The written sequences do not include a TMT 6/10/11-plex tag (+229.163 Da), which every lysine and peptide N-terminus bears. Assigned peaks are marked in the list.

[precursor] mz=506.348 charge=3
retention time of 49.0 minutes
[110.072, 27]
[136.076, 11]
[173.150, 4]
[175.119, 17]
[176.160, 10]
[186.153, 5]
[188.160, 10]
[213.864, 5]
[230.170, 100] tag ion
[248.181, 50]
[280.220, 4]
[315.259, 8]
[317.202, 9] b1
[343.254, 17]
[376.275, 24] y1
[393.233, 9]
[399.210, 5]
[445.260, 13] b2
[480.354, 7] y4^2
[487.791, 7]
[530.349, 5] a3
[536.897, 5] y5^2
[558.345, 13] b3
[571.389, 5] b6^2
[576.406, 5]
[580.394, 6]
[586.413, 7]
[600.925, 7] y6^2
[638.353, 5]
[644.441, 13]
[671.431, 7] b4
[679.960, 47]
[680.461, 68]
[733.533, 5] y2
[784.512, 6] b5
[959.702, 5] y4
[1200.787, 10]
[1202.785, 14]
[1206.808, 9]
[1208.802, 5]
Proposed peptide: SQILLKK - high
Protein: Myosin light chain kinase 2, skeletal/cardiac muscle (MYLK2, A0A3Q2HGJ6); Precursor neutral mass: 1516.022 Da

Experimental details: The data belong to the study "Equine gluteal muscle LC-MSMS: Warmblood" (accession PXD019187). organism=Equus caballus. Recorded for this sample: strain: Warmblood; material: gluteus medius muscle; mixed groups: myofibrillar myopathy and control horses in one TMT10 set; extract: RIPA buffer protein extract, tryptic peptides. The digestion used trypsin. The instrument in this experiment was Q Exactive HF.